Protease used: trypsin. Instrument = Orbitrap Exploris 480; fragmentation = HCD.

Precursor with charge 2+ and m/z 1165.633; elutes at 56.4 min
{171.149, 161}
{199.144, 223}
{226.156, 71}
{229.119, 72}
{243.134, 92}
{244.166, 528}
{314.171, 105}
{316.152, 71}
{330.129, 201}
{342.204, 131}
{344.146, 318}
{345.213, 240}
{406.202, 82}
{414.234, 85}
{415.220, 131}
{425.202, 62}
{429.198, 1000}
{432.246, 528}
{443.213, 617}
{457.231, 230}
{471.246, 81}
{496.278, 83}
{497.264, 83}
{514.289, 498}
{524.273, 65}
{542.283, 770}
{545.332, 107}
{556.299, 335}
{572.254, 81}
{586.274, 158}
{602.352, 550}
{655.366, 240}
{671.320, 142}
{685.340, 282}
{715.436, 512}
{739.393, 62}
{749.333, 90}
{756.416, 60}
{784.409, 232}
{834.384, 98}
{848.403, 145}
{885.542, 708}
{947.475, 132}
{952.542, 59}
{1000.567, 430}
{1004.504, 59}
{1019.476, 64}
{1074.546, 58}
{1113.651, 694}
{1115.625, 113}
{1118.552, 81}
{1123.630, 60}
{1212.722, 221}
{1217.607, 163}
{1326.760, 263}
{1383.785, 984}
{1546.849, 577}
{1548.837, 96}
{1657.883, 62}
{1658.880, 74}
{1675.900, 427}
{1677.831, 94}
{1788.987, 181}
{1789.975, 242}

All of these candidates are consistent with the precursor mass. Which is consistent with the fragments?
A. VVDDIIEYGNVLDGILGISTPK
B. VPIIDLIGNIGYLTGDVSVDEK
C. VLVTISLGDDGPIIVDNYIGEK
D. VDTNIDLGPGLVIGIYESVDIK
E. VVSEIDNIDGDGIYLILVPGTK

Candidate A: VVDDIIEYGNVLDGILGISTPK. Matched fragment ions of the b and y series: 24 for A, 1 for B, 0 for C, 1 for D and 2 for E.

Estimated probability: 99%
Labelled peaks: a2 171.149, b2 199.144, y2-H2O 226.156, int. DI 229.119, int. IE 243.134, y2 244.166, b3 314.171, int. VDD 330.129, int. DII 342.204, int. DDI 344.146, y3 345.213, y4-H2O 414.234, y4-NH3 415.220, b4 429.198, y4 432.246, int. VDDI 443.213, int. DDII 457.231, int. DIIE 471.246, a5 514.289, b5-H2O 524.273, b5 542.283, y5 545.332, y6 602.352, b6 655.366, y7 715.436, a7 756.416, b7 784.409, y9 885.542, b8 947.475, y10 1000.567, b9 1004.504, y11 1113.651, y12 1212.722, b11 1217.607, y13 1326.760, y14 1383.785, y15 1546.849, y16-H2O 1657.883, y16-NH3 1658.880, y16 1675.900, y17 1788.987